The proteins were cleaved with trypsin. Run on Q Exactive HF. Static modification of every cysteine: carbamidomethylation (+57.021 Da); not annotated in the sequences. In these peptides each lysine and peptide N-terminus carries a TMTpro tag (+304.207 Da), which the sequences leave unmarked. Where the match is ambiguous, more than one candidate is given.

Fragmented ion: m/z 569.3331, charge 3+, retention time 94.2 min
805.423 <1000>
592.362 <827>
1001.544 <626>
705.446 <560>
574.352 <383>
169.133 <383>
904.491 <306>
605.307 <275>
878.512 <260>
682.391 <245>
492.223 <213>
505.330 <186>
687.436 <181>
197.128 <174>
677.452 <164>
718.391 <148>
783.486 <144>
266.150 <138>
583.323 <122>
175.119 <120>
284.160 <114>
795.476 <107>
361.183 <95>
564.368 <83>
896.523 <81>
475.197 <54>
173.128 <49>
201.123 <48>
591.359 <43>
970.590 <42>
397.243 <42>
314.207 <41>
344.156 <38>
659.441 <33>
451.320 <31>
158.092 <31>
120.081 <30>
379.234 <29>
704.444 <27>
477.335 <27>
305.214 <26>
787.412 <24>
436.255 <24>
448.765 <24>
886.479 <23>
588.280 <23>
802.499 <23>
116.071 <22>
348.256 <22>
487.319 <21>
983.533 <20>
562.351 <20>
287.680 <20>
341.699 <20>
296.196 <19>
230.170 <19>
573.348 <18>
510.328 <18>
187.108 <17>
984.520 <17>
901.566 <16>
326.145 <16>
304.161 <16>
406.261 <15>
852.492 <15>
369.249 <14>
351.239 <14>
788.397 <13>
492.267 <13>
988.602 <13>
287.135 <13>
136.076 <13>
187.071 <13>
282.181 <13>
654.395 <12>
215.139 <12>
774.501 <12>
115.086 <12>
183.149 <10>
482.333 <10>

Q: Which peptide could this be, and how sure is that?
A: SLSIPVSLLMGER [almost certain]

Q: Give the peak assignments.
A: 175.119 -> y1, 304.161 -> y2, 361.183 -> y3, 492.223 -> y4, 605.307 -> y5, 718.391 -> y6, 805.423 -> y7, 904.491 -> y8, 1001.544 -> y9, 505.330 -> b2, 592.362 -> b3, 705.446 -> b4, 802.499 -> b5, 901.566 -> b6, 988.602 -> b7, 158.092 -> y1-17, 287.135 -> y2-17, 344.156 -> y3-17, 475.197 -> y4-17, 588.280 -> y5-17, 787.412 -> y7-18, 788.397 -> y7-17, 886.479 -> y8-18, 983.533 -> y9-18, 984.520 -> y9-17, 492.267 -> y9-18^2, 487.319 -> b2-18, 574.352 -> b3-18, 687.436 -> b4-18, 970.590 -> b7-18, 477.335 -> a2, 564.368 -> a3, 677.452 -> a4, 774.501 -> a5, 169.133 -> internal-PV-28, 173.128 -> internal-LS-28, 187.071 -> internal-GE, 187.108 -> internal-VS, 197.128 -> internal-PV, 201.123 -> internal-LS, 266.150 -> internal-PVS-18, 284.160 -> internal-PVS, 296.196 -> internal-LSI-18, 314.207 -> internal-LSI, 397.243 -> internal-SIPV, 510.328 -> internal-PVSLL, 305.214 -> tag ion

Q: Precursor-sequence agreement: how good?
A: Compared with the calculated m/z (569.3329), the error amounts to +0.3 ppm.

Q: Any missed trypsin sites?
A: No site was missed.

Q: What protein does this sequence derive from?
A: Lysosomal alpha-glucosidase (Gaa, Q6P7A9), residues 935 to 947.

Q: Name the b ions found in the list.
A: b2, b3, b4, b5, b6 and b7.